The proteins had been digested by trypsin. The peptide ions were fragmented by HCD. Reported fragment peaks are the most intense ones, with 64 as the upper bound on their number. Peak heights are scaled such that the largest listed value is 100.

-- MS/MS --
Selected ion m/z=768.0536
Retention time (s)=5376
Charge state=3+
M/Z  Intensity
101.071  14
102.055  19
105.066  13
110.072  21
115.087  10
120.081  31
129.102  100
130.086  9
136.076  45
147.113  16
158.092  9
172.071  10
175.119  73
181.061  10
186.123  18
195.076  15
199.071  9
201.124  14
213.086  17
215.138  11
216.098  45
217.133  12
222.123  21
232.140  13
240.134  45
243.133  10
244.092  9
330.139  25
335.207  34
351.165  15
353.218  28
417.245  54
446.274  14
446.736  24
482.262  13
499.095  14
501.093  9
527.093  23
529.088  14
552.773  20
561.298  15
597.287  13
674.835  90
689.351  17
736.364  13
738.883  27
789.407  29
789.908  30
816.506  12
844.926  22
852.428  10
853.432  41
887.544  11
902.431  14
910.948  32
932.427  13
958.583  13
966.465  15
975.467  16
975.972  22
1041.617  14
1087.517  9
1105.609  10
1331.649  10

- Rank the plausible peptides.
  [-17.0265]-QKLEDQTKPFPDRFGDLER [99%]

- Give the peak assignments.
  101.07 is Q immonium, 102.06 is E immonium, 120.08 is F immonium, 158.09 is y1-NH3+, 175.12 is y1+, 213.09 is int(PD), 215.14 is int(LE-CO), 216.10 is int(DQ-CO), 222.12 is b2-H2O+, 240.13 is b2+, 243.13 is int(LE), 244.09 is int(DQ), 335.21 is b3-H2O+, 353.22 is b3+, 417.25 is y3+, 446.74 is y7++, 482.26 is b4+, 552.77 is y9++, 597.29 is b5+, 674.84 is y11++, 736.36 is y6+, 738.88 is y12++, 789.41 is y13++, 789.91 is y13++ 13C, 844.93 is y14-NH3++, 853.43 is y14++, 902.43 is y15-NH3++, 910.95 is y15++, 966.47 is y16-H2O++, 975.47 is y16++, 975.97 is y16++ 13C, 1087.52 is y9-NH3+

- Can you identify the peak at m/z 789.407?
  That peak, m/z 789.407, is y13++: the last 13 residues (TKPFPDRFGDLER), charge 2+.

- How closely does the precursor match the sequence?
  Calculated m/z: 768.0536; error: 0.0 ppm.